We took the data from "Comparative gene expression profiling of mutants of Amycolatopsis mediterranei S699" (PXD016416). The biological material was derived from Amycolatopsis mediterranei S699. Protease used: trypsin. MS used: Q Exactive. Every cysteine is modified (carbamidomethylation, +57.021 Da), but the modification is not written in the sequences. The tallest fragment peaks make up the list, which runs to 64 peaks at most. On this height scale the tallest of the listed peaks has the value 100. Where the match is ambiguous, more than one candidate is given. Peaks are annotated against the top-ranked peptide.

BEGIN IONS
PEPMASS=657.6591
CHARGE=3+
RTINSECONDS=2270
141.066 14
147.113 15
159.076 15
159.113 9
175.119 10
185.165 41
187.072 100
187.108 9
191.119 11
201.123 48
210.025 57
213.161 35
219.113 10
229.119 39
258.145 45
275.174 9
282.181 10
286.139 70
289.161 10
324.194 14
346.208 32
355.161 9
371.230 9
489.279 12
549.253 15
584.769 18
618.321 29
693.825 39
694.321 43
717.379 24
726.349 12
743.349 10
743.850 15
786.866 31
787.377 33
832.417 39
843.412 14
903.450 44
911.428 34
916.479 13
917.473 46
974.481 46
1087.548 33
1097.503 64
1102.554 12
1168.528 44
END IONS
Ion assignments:
m/z 147.113: y1+
m/z 159.076: a2+
m/z 159.113: int SV-CO
m/z 185.165: int VL-CO
m/z 187.072: b2+
m/z 187.108: int SV
m/z 191.119: int AF-CO
m/z 201.123: y2-NH3+
m/z 213.161: int VL
m/z 219.113: int AF
m/z 258.145: a3+
m/z 275.174: y3+
m/z 286.139: b3+
m/z 346.208: y4+
m/z 355.161: y7-NH3++
m/z 371.230: int LSVA
m/z 549.253: y11++
m/z 584.769: y12++
m/z 693.825: y14++
m/z 694.321: y14++ isotope
m/z 726.349: y7+
m/z 743.349: y15++
m/z 743.850: y15++ isotope
m/z 786.866: y16++
m/z 843.412: y17++
m/z 911.428: y9+
m/z 1097.503: y11+
m/z 1168.528: y12+
Likeliest peptide: GEVLSVAFAGEGQHQDAGAK - 99%
Modifications: none
Error: +3.1 ppm
Explained intensity: 62%
Source protein: Fe-S cluster assembly protein SufB (RAM_14380, A0A9R0U827)
Taxon: Amycolatopsis mediterranei
Observed mass: 1969.955 Da
Residues the ladder does not order: G1-E2, A7-F8, G10-E11, G12-Q13, H14-D16, G18-A19
Looks chimeric with: EVLAADVEGGSLR/2 at m/z 658.35, with y1+ 175.119, b2+ 229.119, y5+ 489.279, y6+ 618.321, y8+ 832.417, y9+ 903.450